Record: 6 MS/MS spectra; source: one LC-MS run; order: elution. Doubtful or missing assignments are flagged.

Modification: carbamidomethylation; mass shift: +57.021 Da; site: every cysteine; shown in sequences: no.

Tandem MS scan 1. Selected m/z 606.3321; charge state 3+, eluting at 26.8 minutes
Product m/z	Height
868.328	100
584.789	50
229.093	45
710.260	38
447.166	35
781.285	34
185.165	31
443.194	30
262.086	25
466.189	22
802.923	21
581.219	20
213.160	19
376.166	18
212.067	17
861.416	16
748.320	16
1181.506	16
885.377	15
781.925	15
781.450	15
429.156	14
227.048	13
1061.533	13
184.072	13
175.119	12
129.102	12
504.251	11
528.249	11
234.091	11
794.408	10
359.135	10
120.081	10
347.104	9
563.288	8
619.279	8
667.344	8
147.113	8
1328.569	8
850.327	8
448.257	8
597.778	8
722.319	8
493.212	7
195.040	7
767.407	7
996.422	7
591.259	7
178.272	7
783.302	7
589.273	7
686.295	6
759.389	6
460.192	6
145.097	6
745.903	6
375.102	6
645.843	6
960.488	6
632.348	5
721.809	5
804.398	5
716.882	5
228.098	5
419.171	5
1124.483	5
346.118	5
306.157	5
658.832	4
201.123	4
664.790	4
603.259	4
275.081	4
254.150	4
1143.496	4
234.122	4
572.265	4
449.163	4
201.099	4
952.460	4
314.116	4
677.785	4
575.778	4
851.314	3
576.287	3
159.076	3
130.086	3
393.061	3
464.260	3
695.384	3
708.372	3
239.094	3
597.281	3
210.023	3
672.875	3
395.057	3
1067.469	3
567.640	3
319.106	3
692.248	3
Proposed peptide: VLATVTK(carb)TVGGDKNGGTR (85%); something unlisted (15%)
Interpreted peaks: 175.12 -> y1 +R, 504.25 -> y5, 632.35 -> y6 +K, 804.40 -> y8 +GD, 861.42 -> y9 +G, 960.49 -> y10 +V, 1061.53 -> y11 +T, 667.34 -> y13^2+ +TK(carb), 716.88 -> y14^2+ +V, 767.41 -> y15^2+ +T, 802.92 -> y16^2+ +A, 213.16 -> b2 +VL, 658.83 -> y13-NH3^2+, 708.37 -> y14-NH3^2+, 794.41 -> y16-NH3^2+, 185.17 -> a2

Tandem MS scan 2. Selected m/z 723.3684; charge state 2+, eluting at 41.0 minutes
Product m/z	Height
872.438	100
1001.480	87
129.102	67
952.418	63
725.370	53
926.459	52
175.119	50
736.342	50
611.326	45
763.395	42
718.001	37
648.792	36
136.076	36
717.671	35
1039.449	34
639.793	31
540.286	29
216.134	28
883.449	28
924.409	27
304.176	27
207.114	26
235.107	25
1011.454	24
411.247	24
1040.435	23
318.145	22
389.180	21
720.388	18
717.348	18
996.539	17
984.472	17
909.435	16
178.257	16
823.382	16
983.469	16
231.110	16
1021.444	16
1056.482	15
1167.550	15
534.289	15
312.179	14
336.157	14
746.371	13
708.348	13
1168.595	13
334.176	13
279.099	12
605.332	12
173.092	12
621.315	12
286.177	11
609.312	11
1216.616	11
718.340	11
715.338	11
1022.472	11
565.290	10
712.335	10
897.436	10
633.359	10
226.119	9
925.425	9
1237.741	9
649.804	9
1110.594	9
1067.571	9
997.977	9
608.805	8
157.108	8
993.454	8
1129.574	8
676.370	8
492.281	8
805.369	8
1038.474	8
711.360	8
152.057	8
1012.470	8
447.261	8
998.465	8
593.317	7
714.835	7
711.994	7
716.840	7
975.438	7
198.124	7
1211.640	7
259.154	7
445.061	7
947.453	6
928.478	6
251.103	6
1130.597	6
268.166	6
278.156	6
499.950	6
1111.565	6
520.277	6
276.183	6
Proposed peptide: YATALYSAASK(carb)EK (85%); something unlisted (15%)
Interpreted peaks: 447.26 -> y3 +K(carb)EK, 534.29 -> y4 +S, 605.33 -> y5 +A, 676.37 -> y6 +A, 763.40 -> y7 +S, 926.46 -> y8 +Y, 1110.59 -> y10 +AL, 1211.64 -> y11 +T, 235.11 -> b2 +YA, 336.16 -> b3 +T, 520.28 -> b5 +AL, 129.10 -> y1-H2O, 746.37 -> y7-NH3, 909.44 -> y8-NH3, 318.15 -> b3-H2O, 389.18 -> b4-H2O, 823.38 -> b8-H2O, 207.11 -> a2, 492.28 -> a5, 136.08 -> immonium Y

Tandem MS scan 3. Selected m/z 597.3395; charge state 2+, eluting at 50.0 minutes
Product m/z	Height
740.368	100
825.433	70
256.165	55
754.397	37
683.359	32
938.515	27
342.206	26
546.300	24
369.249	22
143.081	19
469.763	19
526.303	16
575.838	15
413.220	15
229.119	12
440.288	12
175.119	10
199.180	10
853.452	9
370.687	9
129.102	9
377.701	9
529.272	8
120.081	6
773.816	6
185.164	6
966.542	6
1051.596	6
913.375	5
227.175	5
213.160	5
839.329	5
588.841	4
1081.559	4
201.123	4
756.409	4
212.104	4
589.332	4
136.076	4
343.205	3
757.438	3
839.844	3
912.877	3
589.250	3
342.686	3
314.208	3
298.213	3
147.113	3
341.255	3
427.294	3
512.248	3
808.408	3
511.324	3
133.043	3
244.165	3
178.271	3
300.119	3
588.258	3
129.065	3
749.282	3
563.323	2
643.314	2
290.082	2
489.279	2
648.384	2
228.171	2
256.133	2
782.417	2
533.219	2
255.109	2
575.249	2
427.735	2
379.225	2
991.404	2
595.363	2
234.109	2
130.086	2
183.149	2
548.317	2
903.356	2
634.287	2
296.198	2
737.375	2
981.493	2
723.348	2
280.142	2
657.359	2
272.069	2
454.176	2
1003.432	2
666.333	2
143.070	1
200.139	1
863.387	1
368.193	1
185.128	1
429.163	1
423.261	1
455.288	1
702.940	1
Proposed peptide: (carb)-VLIAAHGNSLR (85%); something unlisted (15%)
Interpreted peaks: 175.12 -> y1 +R, 489.28 -> y4 +NSL, 546.30 -> y5 +G, 683.36 -> y6 +H, 754.40 -> y7 +A, 377.70 -> y7^2+, 825.43 -> y8 +A, 413.22 -> y8^2+, 938.52 -> y9 +I, 469.76 -> y9^2+, 1051.60 -> y10 +L, 526.30 -> y10^2+, 143.08 -> b1 +(carb)-V, 256.17 -> b2 +L, 369.25 -> b3 +I, 440.29 -> b4 +A, 511.32 -> b5 +A, 648.38 -> b6 +H, 529.27 -> y5-NH3, 666.33 -> y6-NH3, 737.38 -> y7-NH3, 808.41 -> y8-NH3, 228.17 -> a2, 341.26 -> a3, 185.13 -> int. IA, 199.18 -> int. LI-CO, 201.12 -> int. SL, 227.18 -> int. LI, 280.14 -> int. AAH, 298.21 -> int. LIA

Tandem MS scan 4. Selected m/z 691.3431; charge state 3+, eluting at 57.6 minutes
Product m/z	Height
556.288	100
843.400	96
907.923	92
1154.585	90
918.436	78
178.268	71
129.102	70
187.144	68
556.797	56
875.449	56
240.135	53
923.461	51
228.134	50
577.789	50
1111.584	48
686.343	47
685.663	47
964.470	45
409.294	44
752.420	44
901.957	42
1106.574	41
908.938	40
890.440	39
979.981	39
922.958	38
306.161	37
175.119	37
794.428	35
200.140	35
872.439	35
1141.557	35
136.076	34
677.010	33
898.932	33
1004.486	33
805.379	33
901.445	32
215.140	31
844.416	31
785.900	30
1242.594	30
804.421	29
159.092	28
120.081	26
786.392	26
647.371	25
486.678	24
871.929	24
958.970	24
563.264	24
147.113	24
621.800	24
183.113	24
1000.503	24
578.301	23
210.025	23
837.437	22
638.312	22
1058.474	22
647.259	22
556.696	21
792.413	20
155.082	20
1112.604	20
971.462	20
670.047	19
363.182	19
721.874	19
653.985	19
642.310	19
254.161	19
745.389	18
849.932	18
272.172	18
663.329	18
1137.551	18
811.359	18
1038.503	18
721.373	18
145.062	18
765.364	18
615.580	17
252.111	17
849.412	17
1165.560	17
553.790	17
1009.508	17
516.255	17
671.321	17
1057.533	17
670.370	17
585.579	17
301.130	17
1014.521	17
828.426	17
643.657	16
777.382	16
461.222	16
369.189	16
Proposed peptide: INFDKYHPGYFGK(carb)VGMR (40%); INFDK(carb)YHPGYFGKVGMR (10%); something unlisted (50%)
Interpreted peaks (top candidate): 175.12 -> y1 +R, 306.16 -> y2 +M, 363.18 -> y3 +G, 837.44 -> y7, 1000.50 -> y8 +Y, 1057.53 -> y9 +G, 1154.59 -> y10 +P, 577.79 -> y10^2+, 849.41 -> y14^2+, 922.96 -> y15^2+ +F, 979.98 -> y16^2+ +N, 228.13 -> b2 +IN, 918.44 -> b7, 1137.55 -> y10-NH3, 971.46 -> y16-NH3^2+, 200.14 -> a2, 685.66 -> precursor-NH3^3+, 120.08 -> immonium F, 136.08 -> immonium Y, 923.46 -> y15^2+ iso1

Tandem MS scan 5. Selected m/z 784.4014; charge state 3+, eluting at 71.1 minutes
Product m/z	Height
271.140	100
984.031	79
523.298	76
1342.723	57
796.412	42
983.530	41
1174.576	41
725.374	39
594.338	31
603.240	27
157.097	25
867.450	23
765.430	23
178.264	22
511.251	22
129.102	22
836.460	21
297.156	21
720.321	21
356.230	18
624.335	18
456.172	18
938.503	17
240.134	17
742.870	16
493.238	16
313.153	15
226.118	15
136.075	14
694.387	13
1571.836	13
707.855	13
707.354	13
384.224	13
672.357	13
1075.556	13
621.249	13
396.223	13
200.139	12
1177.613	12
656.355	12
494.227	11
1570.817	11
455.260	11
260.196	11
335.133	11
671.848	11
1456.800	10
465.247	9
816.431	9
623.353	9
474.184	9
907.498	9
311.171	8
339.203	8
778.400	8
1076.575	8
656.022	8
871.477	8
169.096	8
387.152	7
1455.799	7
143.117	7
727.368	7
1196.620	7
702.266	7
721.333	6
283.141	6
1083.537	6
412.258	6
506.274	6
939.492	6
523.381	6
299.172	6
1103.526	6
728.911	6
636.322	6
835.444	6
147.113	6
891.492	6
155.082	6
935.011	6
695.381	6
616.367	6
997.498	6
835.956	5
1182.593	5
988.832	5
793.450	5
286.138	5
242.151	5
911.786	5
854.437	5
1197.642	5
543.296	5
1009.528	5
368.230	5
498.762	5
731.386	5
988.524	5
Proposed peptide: (carb)-DIDSFVPSKAAPAAAAAMAPPGPR (60%); something unlisted (40%)
Interpreted peaks: 523.30 -> y5, 594.34 -> y6 +A, 725.37 -> y7 +M, 796.41 -> y8 +A, 867.45 -> y9 +A, 938.50 -> y10 +A, 1009.53 -> y11 +A, 1177.61 -> y13 +PA, 816.43 -> y18^2+, 939.49 -> y20^2+ +FV, 387.15 -> b3 +(carb)-DID, 474.18 -> b4 +S, 621.25 -> b5 +F, 720.32 -> b6 +V, 1103.53 -> b10, 1174.58 -> b11 +A, 636.32 -> b12^2+ +P, 671.85 -> b13^2+ +A, 707.35 -> b14^2+ +A, 742.87 -> b15^2+ +A, 778.40 -> b16^2+ +A, 506.27 -> y5-NH3, 456.17 -> b4-H2O, 603.24 -> b5-H2O, 240.13 -> int. AAP, 311.17 -> int. AAPA, 368.23 -> int. KAAP, 384.22 -> int. PSKA, 412.26 -> int. VPSK, 455.26 -> int. PSKAA, 707.86 -> b14^2+ iso1

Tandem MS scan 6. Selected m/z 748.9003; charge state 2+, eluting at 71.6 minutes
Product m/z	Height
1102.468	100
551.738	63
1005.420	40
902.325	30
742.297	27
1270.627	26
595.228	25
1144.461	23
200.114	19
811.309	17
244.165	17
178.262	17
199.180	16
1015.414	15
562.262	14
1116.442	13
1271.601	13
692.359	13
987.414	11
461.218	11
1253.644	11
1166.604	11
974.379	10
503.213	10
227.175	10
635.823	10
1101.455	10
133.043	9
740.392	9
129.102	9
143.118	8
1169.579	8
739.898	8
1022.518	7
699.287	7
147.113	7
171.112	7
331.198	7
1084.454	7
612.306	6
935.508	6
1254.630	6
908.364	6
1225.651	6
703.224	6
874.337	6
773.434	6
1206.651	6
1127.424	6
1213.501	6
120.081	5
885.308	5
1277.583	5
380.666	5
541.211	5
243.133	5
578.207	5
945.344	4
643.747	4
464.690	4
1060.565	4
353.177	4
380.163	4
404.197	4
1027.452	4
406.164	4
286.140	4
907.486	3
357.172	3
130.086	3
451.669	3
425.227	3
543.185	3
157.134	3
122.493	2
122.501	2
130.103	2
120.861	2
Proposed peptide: ILTFDQLALESPK plus a sodium ion in place of a proton (+21.982 Da), site not determined (90%)
Interpreted peaks: 147.11 -> y1 +K, 244.17 -> y2 +P, 331.20 -> y3 +S, 907.49 -> y8, 1022.52 -> y9 +D, 1169.58 -> y10 +F, 1270.63 -> y11 +T, 635.82 -> y11^2+, 692.36 -> y12^2+ +L, 227.18 -> b2 +IL, 1166.60 -> b10, 1253.64 -> b11 +S, 129.10 -> y1-H2O, 130.09 -> y1-NH3, 199.18 -> a2, 1225.65 -> a11, 739.90 -> precursor-H2O^2+, 740.39 -> precursor-NH3^2+, 120.08 -> immonium F

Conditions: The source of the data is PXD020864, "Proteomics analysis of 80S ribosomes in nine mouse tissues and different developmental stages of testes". The sample material stems from Mus musculus. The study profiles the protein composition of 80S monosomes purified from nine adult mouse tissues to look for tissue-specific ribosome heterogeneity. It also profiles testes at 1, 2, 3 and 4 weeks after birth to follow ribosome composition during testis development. The sample: material: kidney; time: adult; extract: 80S ribosome (monosome) proteins. Peptides were produced with trypsin as the protease. Fragmentation was carried out by HCD, with Orbitrap Fusion Lumos as the instrument.